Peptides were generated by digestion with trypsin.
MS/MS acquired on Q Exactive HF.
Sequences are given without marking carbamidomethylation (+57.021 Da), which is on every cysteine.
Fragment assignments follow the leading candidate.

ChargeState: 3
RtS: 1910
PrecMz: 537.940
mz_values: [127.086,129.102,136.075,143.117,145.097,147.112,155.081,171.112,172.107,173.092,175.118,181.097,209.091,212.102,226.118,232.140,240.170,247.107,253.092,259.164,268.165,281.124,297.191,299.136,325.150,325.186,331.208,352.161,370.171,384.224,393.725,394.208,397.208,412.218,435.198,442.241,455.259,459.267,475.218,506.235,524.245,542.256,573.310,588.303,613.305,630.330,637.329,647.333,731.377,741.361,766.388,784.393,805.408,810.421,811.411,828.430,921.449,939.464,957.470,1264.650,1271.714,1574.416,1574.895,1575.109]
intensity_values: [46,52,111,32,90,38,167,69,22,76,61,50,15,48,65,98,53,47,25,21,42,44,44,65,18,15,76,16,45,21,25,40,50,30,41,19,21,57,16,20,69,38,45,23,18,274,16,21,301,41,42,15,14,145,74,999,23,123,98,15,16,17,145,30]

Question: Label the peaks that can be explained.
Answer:
internal GI-CO: 143.117
a2: 145.097
b2-H2O: 155.081
internal GI: 171.112
b2: 173.092
y1: 175.118
internal GPG: 212.102
b3-H2O: 226.118
y2: 232.140
internal PGI: 268.165
internal SGPG: 299.136
internal GPGI: 325.186
y3: 331.208
b5-H2O: 370.171
internal PGIE: 397.208
y4-NH3: 442.241
y4: 459.267
b7-H2O: 524.245
b7: 542.256
y5: 573.310
y6-NH3: 613.305
y6: 630.330
b8-H2O: 637.329
y7: 731.377
y8-H2O: 810.421
y8-NH3: 811.411
y8: 828.430
y9-H2O: 939.464
y9: 957.470

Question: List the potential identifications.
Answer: ATASGPGIEPTGNQVGR - 0.99